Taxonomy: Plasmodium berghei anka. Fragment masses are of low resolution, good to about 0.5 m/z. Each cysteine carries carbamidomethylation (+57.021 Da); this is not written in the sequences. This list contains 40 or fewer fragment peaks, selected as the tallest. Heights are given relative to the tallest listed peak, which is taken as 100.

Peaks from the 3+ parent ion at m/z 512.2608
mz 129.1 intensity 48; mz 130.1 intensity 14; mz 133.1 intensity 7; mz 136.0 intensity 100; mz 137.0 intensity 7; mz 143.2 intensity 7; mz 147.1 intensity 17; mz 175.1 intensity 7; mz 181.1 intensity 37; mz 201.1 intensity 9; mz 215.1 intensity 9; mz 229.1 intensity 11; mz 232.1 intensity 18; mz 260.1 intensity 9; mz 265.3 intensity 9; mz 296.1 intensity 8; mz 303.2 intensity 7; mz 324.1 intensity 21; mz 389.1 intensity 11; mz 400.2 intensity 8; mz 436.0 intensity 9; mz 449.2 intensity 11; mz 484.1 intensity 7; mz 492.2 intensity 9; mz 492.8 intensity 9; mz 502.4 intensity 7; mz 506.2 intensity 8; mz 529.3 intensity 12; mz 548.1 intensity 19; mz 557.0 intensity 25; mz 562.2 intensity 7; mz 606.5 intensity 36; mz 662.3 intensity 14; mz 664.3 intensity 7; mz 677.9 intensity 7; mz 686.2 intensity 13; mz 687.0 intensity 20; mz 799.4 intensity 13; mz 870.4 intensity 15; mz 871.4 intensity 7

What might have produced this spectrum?
YCVEIAHNVSSKK, confident, 99%

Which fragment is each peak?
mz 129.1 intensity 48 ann y1-H2O; mz 130.1 intensity 14 ann none; mz 133.1 intensity 7 ann none; mz 136.0 intensity 100 ann imm. Y; mz 137.0 intensity 7 ann none; mz 143.2 intensity 7 ann none; mz 147.1 intensity 17 ann y1; mz 175.1 intensity 7 ann none; mz 181.1 intensity 37 ann none; mz 201.1 intensity 9 ann none; mz 215.1 intensity 9 ann none; mz 229.1 intensity 11 ann none; mz 232.1 intensity 18 ann none; mz 260.1 intensity 9 ann none; mz 265.3 intensity 9 ann none; mz 296.1 intensity 8 ann a2; mz 303.2 intensity 7 ann none; mz 324.1 intensity 21 ann b2; mz 389.1 intensity 11 ann none; mz 400.2 intensity 8 ann y7²⁺; mz 436.0 intensity 9 ann y8²⁺; mz 449.2 intensity 11 ann y4; mz 484.1 intensity 7 ann none; mz 492.2 intensity 9 ann y9²⁺; mz 492.8 intensity 9 ann none; mz 502.4 intensity 7 ann none; mz 506.2 intensity 8 ann p-H2O³⁺; mz 529.3 intensity 12 ann none; mz 548.1 intensity 19 ann none; mz 557.0 intensity 25 ann y10²⁺; mz 562.2 intensity 7 ann none; mz 606.5 intensity 36 ann y11²⁺; mz 662.3 intensity 14 ann y6; mz 664.3 intensity 7 ann none; mz 677.9 intensity 7 ann none; mz 686.2 intensity 13 ann none; mz 687.0 intensity 20 ann none; mz 799.4 intensity 13 ann y7; mz 870.4 intensity 15 ann y8; mz 871.4 intensity 7 ann y8 isotope

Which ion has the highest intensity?
The annotation at m/z 136.0 is imm. Y, which stands for the immonium ion of tyrosine.

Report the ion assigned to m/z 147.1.
The peak at m/z 147.1 is y1: the last residue (K), charge 1+.